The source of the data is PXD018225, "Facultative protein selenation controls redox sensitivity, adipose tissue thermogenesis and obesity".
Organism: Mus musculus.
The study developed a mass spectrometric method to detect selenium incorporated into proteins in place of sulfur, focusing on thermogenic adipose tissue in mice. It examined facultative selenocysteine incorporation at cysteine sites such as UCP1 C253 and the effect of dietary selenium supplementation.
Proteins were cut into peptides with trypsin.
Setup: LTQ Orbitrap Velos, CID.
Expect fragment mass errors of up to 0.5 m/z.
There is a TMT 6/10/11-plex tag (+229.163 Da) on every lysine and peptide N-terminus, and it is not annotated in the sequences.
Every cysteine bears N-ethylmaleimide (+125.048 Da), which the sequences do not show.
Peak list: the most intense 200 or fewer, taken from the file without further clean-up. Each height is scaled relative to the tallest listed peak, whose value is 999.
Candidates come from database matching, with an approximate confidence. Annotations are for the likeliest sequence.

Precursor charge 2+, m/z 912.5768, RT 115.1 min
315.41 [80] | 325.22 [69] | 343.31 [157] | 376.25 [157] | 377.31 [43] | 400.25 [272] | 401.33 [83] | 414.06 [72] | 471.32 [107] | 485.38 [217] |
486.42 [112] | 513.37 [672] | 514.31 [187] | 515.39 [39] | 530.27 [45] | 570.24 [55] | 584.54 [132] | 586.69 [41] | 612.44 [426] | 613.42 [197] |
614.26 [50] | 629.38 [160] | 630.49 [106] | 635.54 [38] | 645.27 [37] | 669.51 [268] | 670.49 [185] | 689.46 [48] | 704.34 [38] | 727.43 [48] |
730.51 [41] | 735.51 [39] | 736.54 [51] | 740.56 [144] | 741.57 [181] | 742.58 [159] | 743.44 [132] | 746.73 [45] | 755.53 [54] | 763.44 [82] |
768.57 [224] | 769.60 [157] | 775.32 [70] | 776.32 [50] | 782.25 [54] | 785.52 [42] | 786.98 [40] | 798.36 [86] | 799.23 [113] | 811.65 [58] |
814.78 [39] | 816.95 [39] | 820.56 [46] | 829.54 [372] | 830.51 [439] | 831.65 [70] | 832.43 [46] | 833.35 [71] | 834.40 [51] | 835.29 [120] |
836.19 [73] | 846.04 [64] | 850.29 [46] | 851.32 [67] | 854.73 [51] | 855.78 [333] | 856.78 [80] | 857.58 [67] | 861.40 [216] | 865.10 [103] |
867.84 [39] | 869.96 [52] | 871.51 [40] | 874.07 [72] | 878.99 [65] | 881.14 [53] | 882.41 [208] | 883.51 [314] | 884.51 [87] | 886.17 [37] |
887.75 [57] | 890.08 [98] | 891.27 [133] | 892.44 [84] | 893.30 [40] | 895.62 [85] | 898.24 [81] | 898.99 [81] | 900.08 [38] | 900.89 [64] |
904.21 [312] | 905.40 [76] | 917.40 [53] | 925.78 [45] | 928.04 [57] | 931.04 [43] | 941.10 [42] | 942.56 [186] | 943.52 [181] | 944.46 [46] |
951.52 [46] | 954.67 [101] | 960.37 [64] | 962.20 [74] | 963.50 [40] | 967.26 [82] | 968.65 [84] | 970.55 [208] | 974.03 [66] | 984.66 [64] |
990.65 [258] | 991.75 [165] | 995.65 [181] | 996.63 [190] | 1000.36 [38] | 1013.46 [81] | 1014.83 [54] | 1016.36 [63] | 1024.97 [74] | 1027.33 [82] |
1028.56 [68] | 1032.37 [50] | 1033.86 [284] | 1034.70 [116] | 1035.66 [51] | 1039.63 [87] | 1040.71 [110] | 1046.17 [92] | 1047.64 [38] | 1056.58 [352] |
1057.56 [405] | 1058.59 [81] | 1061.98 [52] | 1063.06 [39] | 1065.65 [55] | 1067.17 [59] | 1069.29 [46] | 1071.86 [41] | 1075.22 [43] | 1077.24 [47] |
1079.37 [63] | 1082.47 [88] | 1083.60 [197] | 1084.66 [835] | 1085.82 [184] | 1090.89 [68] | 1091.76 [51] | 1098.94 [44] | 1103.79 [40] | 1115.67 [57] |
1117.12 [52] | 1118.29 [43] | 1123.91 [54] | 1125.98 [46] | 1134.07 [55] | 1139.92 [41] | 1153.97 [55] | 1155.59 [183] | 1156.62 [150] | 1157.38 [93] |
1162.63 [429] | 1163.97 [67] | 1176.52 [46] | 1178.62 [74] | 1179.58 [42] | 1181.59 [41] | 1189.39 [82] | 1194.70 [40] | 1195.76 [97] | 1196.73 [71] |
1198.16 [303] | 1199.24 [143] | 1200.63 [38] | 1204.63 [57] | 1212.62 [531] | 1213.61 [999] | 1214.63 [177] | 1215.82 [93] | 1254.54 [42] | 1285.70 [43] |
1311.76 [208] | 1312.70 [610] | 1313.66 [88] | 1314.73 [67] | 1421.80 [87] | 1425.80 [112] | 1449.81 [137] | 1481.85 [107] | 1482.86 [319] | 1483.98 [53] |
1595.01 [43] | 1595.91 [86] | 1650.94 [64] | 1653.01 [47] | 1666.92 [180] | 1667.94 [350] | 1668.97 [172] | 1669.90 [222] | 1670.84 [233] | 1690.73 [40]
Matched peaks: 376.25 y1, 629.38 y4, 829.54 y6, 942.56 y7, 1056.58 y8, 1155.59 y9, 1212.62 y10, 1311.76 y11, 1481.85 y13, 741.57 y13 2+, 343.31 b1, 400.25 b2, 513.37 b3, 612.44 b4, 669.51 b5, 768.57 b6, 995.65 b8, 1195.76 b10, 1039.63 y8-NH3, 1194.70 y10-H2O, 1065.65 b9-NH3, 485.38 a3, 584.54 a4, 740.56 a6, 377.31 y1 isotope, 401.33 b2 isotope, 514.31 b3 isotope, 613.42 b4 isotope, 1156.62 y9 isotope, 1196.73 b10 isotope
Possible peptides:
* LGLVGVNLSLD(-18.01)GVK 65%
* something unlisted 35%